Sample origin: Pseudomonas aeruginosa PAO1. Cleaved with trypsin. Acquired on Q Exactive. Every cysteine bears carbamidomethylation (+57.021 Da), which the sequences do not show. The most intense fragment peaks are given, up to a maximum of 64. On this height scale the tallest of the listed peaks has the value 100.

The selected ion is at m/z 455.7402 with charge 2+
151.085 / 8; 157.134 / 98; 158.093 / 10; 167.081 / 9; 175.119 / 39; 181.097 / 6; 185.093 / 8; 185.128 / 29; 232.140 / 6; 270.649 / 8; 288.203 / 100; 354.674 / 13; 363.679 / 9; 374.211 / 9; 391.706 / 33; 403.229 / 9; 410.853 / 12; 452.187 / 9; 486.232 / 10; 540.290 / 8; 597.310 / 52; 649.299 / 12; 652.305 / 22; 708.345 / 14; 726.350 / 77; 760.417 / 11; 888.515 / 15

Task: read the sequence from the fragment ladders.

Neutral precursor mass: 909.466 Da, from m/z 455.7402 at charge 2+.

y series, C-terminal end first, starting from the mass of water plus a proton (19.018):
y1 175.119: +156.101 = R
y2 288.203: +113.084 = L/I
y3 403.229: +115.026 = D
y4 540.290: +137.061 = H
y5 597.310: +57.020 = G
y6 726.350: +129.040 = E
Whole peptide (MH+) minus the last y ion: 184.12 = possibly A + L/I (order not shown)

Together the steps give [gap 184.12]EGHDLR, with each open stretch written as its mass. L stands for leucine or isoleucine, which have the same mass.

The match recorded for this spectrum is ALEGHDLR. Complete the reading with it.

AL weighs 184.121, for the gap of 184.12.
Peptide mass: 909.467 Da (calculated).

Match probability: 99%
Matched peaks:
y1 +R	175.119
y2 +L	288.203
y3 +D	403.229
y4 +H	540.290
y4^2+	270.649
y5 +G	597.310
y6 +E	726.350
y6^2+	363.679
b2 +AL	185.128
y1-17	158.093
y6-18	708.345
y6-18^2+	354.674
a2	157.134